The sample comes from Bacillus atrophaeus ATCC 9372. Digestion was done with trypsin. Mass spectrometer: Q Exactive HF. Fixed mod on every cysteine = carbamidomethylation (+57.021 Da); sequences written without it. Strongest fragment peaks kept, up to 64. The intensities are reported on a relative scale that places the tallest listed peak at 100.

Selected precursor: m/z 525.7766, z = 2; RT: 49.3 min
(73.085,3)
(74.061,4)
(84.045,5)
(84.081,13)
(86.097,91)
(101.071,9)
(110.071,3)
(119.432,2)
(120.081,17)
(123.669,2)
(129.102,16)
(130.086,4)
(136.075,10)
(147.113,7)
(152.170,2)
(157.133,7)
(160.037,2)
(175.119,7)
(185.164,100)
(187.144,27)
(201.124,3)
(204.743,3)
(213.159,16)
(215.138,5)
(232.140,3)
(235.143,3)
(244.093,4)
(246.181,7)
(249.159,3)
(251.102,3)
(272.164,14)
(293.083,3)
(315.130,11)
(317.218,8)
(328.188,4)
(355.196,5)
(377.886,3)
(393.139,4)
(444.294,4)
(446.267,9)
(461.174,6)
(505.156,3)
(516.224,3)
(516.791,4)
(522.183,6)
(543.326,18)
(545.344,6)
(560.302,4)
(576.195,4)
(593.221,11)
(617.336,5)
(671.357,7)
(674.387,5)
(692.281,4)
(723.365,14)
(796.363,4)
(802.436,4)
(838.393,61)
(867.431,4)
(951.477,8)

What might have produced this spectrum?
  VIDYNEAVK (confident, 99%)

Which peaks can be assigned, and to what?
ion	m/z
a2	185.164
imm(L/I)	86.097
y7	838.393
b2	213.159
y1-H2O	129.102
y6	723.365
imm(K-NH3)	84.081
internal NEA	315.130
imm(Y)	136.075
y3	317.218
y8	951.477
y1	147.113
y2	246.181
internal DYNE	522.183
imm(E-H2O)	84.045
internal NE	244.093
y5	560.302
internal DYN	393.139
b3	328.188
y1-NH3	130.086
Another precursor seems to contribute: TIQVDSKQETVIGR, 3+, precursor 525.29. Ions: y1 175.119, b2 215.138, y2 232.140, y4 444.294, y5 545.344, y6 674.387, y7 802.436